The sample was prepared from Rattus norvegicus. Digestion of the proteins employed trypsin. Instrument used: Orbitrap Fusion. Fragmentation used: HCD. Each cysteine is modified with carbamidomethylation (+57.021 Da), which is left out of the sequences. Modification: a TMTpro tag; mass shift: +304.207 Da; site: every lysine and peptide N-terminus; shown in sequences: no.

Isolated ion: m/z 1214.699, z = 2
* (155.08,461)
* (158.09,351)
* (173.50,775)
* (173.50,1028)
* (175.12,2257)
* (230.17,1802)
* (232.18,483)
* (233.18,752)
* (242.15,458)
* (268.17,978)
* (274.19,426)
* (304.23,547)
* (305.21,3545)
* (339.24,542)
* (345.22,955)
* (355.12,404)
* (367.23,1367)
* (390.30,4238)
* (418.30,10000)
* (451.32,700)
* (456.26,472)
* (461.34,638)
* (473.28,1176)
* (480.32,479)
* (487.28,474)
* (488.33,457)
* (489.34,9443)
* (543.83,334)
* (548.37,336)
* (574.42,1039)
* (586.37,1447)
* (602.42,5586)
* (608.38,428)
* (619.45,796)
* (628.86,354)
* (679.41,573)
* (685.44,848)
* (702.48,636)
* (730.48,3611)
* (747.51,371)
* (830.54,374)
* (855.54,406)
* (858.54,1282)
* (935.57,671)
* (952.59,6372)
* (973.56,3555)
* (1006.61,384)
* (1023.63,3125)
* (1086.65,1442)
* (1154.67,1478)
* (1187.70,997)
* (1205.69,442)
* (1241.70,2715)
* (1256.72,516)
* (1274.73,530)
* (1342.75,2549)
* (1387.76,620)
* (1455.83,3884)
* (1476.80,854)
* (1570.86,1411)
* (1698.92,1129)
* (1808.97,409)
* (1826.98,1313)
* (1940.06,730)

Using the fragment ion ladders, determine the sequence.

The neutral mass of the precursor (m/z 1214.699, 2+) is 2427.383 Da.

y ions: C-terminus first, starting mass water plus a proton (19.018):
y1 175.12: +156.10 = R
y2 274.19: +99.07 = V
y3 345.22: +71.03 = A
y4 473.28: +128.06 = Q
y5 586.37: +113.09 = L/I
y6 685.44: +99.07 = V
y8 855.54: +170.10 = a gap consistent with A + V, or G + L/I
y9 952.59: +97.05 = P
y10 1023.63: +71.04 = A
y11 1154.67: +131.04 = M
y12 1241.70: +87.03 = S
y13 1342.75: +101.05 = T
y14 1455.83: +113.08 = L/I
y15 1570.86: +115.03 = D
y16 1698.92: +128.06 = Q
y17 1826.98: +128.06 = Q
y18 1940.06: +113.08 = L/I
From: last y ion; to: whole peptide (MH+); difference: 488.33 = a gap consistent with A + L/I, after taking off the terminal +304.21

For the b series, read from the N-terminus and start from a proton (1.007):
b1 418.30: +417.29 = L/I with the terminal +304.21
b2 489.34: +71.04 = A
b3 602.42: +113.08 = L/I
b4 730.48: +128.06 = Q
b5 858.54: +128.06 = Q
b6 973.56: +115.02 = D
b7 1086.65: +113.09 = L/I
b8 1187.70: +101.05 = T
b9 1274.73: +87.03 = S
b11 1476.80: +202.07 = a gap consistent with A + M, or D + S

These singly charged ions give only part of the sequence: LALQQDLTSMAP[170.10 Da]VLQAVR. Any L could be I.

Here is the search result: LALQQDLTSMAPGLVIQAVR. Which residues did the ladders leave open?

- GL: calculated 170.106, observed 170.10
Its calculated mass is 2427.384 Da, and the precursor gives 2427.383.

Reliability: 0.99
Peak assignments: 175.12: y1, 274.19: y2, 345.22: y3, 473.28: y4, 586.37: y5, 685.44: y6, 855.54: y8, 952.59: y9, 1023.63: y10, 1154.67: y11, 1241.70: y12, 1342.75: y13, 1455.83: y14, 1570.86: y15, 1698.92: y16, 1826.98: y17, 1940.06: y18, 418.30: b1, 489.34: b2, 602.42: b3, 730.48: b4, 858.54: b5, 973.56: b6, 1086.65: b7, 1187.70: b8, 1274.73: b9, 1476.80: b11, 158.09: y1-NH3, 456.26: y4-NH3, 935.57: y9-NH3, 1006.61: y10-NH3, 1808.97: y17-H2O, 1256.72: b9-H2O, 1387.76: b10-H2O, 390.30: a1, 461.34: a2, 574.42: a3, 702.48: a4, 830.54: a5, 1205.69: parent-H2O^2, 155.08: int(PG), 242.15: int(LQ), 268.17: int(PGL), 367.23: int(PGLV), 480.32: int(PGLVI), 608.38: int(PGLVIQ), 305.21: tag ion